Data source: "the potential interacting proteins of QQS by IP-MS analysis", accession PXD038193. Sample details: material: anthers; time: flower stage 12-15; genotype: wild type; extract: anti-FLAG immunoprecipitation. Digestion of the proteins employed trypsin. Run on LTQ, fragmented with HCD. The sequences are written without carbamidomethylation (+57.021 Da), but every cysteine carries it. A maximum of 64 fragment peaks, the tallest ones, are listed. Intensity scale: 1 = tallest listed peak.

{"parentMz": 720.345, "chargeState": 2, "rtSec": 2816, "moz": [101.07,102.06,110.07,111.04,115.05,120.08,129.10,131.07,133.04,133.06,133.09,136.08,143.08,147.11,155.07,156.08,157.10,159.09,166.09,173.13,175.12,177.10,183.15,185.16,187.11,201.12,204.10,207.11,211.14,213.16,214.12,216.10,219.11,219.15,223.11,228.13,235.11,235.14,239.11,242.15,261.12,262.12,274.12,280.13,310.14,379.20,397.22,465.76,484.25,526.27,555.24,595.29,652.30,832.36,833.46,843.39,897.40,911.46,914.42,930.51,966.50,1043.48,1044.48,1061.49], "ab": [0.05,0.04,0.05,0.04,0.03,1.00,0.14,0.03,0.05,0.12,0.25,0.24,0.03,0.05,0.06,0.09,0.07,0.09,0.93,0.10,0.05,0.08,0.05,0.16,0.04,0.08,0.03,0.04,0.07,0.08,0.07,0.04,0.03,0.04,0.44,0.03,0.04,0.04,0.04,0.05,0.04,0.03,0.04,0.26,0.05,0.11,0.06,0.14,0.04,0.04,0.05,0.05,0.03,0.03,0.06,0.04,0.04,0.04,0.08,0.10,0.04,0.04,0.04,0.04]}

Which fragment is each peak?
166.09 y1, 223.11 y2, 280.13 y3, 379.20 y4, 526.27 y5, 213.16 b2, 843.39 b9, 914.42 b10, 1061.49 b11, 262.12 y3-H2O, 1043.48 b11-H2O, 185.16 a2, 115.05 int GG, 129.10 int VG-CO, 157.10 int VG, 214.12 int VGG, 216.10 int TN, 219.11 int AF, 120.08 imm F, 1044.48 b11-H2O iso1

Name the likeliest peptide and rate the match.
LVDTNGAGDAFVGGF
How sure: confident

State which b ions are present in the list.
b2, b9, b10 and b11.